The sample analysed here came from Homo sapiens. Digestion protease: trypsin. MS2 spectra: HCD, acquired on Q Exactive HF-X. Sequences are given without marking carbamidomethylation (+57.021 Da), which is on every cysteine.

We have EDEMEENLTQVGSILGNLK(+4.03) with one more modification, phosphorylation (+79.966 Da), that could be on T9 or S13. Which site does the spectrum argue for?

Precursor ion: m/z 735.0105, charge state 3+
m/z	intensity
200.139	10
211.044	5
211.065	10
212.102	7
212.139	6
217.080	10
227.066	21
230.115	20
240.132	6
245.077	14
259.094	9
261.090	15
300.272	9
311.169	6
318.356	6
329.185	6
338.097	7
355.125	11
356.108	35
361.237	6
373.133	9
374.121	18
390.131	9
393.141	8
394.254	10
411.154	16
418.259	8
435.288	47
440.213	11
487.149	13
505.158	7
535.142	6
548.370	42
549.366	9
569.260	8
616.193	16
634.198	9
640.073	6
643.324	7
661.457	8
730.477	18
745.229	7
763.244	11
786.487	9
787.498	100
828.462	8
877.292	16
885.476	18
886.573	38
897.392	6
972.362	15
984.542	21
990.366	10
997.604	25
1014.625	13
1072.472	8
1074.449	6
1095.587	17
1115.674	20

It sits on S13: EDEMEENLTQVGS(+79.97)ILGNLK(+4.03). S13 fits y7+ at 828.462, y8+ at 885.476 and y9+ at 984.542; the alternative, T9, fails to.

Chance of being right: 0.99
Fragment annotation: internal-TQ-H2O = 212.102 | a2+ = 217.080 | b2-H2O+ = 227.066 | internal-TQ = 230.115 | b2+ = 245.077 | internal-EE = 259.094 | internal-EM = 261.090 | internal-NLT-H2O = 311.169 | internal-NLT = 329.185 | b3-H2O+ = 356.108 | y3-NH3+ = 361.237 | b3+ = 374.121 | internal-EME = 390.131 | y8-H3PO4++ = 394.254 | y4-NH3+ = 418.259 | y4+ = 435.288 | b4-H2O+ = 487.149 | b4+ = 505.158 | y5+ = 548.370 | b5-H2O+ = 616.193 | b5+ = 634.198 | y6+ = 661.457 | y7-H3PO4+ = 730.477 | b6-H2O+ = 745.229 | b6+ = 763.244 | y8-H3PO4+ = 787.498 | y7+ = 828.462 | b7+ = 877.292 | y8+ = 885.476 | y9-H3PO4+ = 886.573 | b8-H2O+ = 972.362 | y9+ = 984.542 | b8+ = 990.366 | y10-H3PO4+ = 1014.625 | y10-NH3+ = 1095.587 | y11-H3PO4+ = 1115.674